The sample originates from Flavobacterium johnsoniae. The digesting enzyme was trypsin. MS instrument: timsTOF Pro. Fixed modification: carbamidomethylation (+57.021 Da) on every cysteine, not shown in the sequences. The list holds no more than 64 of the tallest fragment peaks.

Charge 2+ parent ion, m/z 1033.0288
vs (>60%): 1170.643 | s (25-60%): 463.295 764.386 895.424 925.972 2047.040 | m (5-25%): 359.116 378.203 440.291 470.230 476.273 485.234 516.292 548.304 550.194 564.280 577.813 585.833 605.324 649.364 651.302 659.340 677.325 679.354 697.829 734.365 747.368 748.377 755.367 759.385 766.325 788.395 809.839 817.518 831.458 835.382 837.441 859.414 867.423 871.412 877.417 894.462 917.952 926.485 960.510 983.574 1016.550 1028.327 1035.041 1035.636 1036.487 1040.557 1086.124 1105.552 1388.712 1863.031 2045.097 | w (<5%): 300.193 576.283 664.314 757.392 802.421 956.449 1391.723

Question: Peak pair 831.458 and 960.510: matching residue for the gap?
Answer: Difference 129.052, in line with glutamate (E) (residue mass 129.043).

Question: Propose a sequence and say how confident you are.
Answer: TIYLGESMPIENLQDLTK
Conf.: 99%
Other possibilities: none

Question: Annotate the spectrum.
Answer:
b3: 378.20
y4: 476.27
internal ENLQ: 485.23
b5: 548.30
y10²⁺: 585.83
b6-H2O: 659.34
y13²⁺: 759.39
b7: 764.39
y7: 831.46
b8-H2O: 877.42
b8: 895.42
y16²⁺: 925.97
y8: 960.51
b10: 1105.55
y10: 1170.64
y12: 1388.71